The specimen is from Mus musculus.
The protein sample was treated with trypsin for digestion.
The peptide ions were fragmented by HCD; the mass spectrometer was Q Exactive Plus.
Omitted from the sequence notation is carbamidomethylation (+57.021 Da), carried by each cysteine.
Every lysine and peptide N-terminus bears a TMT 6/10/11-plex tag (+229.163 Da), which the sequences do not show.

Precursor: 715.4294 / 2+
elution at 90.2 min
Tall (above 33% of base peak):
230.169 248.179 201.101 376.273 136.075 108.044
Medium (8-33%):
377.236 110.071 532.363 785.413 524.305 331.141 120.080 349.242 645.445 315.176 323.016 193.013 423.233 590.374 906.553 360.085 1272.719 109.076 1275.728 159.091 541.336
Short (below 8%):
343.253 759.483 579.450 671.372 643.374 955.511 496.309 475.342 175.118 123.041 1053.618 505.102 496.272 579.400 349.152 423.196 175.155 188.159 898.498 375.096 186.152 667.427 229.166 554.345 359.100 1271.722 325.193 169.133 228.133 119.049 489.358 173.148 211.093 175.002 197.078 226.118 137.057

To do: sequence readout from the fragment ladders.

Precursor (2+) at m/z 715.4294: neutral mass 1428.844 Da.

Here is the y series, read from the C-terminus and starting from water plus a proton (19.018):
y1 376.273: +357.255 = K(+229.16)
y2 475.342: +99.069 = V
y3 532.363: +57.021 = G
y4 645.445: +113.082 = L/I
y5 759.483: +114.038 = N
y6 906.553: +147.070 = F
y7 1053.618: +147.065 = F
Remaining mass between the last y ion and MH+: 376.23 = F with the terminal +229.16

b ladder from the N-terminus, baseline proton = 1.007:
b1 377.236: +376.229 = F with the terminal +229.16
b2 524.305: +147.069 = F
b3 671.372: +147.067 = F
b4 785.413: +114.041 = N
b5 898.498: +113.085 = L/I
b6 955.511: +57.013 = G
The last b ion falls 456.33 short of MH+ minus water, which corresponds to possibly K(+229.16) + V (order not shown)

Peptide match FFFNLGVK; calc. mass 1428.854 Da. Caveat: nothing in these steps tells L from I.

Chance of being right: 0.99
Fragment ions:
- y1, 376.27
- y2, 475.34
- y3, 532.36
- y4, 645.45
- y5, 759.48
- y6, 906.55
- y7, 1053.62
- b1, 377.24
- b2, 524.31
- b3, 671.37
- b4, 785.41
- b5, 898.50
- b6, 955.51
- a1, 349.24
- a2, 496.31
- a3, 643.37
- F immonium, 120.08
- cleaved tag, 230.17